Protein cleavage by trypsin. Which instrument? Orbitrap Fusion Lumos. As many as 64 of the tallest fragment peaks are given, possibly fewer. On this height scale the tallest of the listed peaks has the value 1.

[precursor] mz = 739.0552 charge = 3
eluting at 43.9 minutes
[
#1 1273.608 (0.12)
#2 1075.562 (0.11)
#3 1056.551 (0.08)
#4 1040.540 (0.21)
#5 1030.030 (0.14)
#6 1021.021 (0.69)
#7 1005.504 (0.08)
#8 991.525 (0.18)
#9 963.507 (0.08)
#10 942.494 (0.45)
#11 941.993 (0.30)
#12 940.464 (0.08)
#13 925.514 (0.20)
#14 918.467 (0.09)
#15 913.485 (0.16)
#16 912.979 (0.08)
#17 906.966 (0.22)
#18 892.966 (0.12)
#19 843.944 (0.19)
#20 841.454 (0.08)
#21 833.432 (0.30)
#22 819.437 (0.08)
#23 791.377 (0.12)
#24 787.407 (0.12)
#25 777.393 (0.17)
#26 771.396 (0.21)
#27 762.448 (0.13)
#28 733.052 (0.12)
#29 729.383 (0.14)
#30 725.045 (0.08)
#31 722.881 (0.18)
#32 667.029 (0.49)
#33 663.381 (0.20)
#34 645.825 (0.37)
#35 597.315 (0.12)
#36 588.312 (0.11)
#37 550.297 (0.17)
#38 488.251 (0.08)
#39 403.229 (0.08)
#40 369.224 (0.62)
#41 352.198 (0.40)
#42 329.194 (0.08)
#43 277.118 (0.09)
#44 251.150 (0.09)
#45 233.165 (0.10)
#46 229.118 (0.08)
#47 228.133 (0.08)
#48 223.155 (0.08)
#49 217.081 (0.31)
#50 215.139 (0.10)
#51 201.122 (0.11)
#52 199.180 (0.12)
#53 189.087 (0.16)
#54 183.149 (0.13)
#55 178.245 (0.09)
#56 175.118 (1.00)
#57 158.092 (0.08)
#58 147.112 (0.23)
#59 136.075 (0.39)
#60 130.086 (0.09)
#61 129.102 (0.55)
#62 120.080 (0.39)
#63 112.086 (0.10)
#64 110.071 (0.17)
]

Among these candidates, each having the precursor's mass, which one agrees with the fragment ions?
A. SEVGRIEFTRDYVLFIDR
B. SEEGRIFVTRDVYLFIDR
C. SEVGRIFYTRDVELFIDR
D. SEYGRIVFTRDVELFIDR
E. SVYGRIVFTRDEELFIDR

A fits best. The counts of b and y ions that match are 19 for A, 14 for B, 11 for C, 9 for D and 8 for E.

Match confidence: 99%
Assigned peaks: 112.086: immonium R-17 | 120.080: immonium F | 136.075: immonium Y | 158.092: y(1)-17 | 175.118: y(1) | 189.087: a(2) | 201.122: int. EV-28 | 217.081: b(2) | 229.118: int. EV | 277.118: int. EF | 403.229: y(3) | 550.297: y(4) | 588.312: b(10)(2+) | 645.825: b(11)(2+) | 663.381: y(5) | 667.029: y(16)(3+) | 722.881: y(11)(2+) | 733.052: parent-18(3+) | 762.448: y(6) | 771.396: b(7) | 787.407: y(12)(2+) | 833.432: b(14)(2+) | 843.944: y(13)(2+) | 906.966: b(15)(2+) | 913.485: y(14)-17(2+) | 918.467: b(8) | 925.514: y(7) | 941.993: y(15)-17(2+) | 942.494: y(15)-17(2+) 13C | 963.507: b(16)(2+) | 991.525: y(16)-17(2+) | 1021.021: b(17)(2+) | 1040.540: y(8) | 1273.608: b(11)-17